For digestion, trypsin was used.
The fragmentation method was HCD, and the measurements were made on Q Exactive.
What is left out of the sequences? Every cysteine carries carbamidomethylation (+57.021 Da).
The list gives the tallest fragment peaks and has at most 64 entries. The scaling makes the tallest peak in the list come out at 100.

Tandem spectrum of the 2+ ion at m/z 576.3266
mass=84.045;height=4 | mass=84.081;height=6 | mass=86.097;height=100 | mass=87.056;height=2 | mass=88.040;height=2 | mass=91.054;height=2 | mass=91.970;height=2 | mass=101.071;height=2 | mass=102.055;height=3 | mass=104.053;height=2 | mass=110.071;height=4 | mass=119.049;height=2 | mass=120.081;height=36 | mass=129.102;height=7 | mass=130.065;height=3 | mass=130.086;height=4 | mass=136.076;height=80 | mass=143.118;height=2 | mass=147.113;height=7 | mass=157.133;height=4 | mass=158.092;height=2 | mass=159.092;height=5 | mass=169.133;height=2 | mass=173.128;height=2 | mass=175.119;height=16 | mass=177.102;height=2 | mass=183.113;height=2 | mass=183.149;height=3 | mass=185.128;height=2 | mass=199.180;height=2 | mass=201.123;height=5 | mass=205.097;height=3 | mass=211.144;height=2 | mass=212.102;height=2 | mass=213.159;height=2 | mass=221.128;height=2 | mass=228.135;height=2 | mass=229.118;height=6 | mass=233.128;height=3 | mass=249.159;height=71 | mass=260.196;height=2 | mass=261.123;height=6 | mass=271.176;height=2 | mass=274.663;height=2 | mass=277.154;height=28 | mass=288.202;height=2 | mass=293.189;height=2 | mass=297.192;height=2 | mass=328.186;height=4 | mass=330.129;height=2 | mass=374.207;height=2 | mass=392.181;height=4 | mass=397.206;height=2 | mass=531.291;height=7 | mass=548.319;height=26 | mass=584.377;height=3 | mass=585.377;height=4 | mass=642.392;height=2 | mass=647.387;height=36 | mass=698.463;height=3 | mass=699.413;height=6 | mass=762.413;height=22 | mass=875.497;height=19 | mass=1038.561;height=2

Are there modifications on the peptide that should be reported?
Nope.

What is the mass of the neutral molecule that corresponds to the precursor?
From (m/z − 1.00728) × 2 we get 1150.639 Da.

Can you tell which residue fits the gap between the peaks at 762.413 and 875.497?
gap=113.084; residue=leucine or isoleucine (L/I); residue mass=113.084

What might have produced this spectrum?
1) LYIDVPYLR	confident

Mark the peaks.
imm L/I (86.097); imm D (88.040); imm Y (136.076); y1-NH3 (158.092); y1 (175.119); int ID-CO (201.123); int ID (229.118); int PY-CO (233.128); a2 (249.159); int PY (261.123); y2-NH3 (271.176); y4^2 (274.663); b2 (277.154); y2 (288.202); int IDV (328.186); int PYL (374.207); int YID (392.181); y4-NH3 (531.291); y4 (548.319); y5 (647.387); y6 (762.413); y7 (875.497); y8 (1038.561)

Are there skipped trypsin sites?
None were missed.

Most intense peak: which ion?
Ion: imm L/I. m/z: 86.097. Corresponds to the immonium ion of leucine or isoleucine.

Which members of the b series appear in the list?
b2.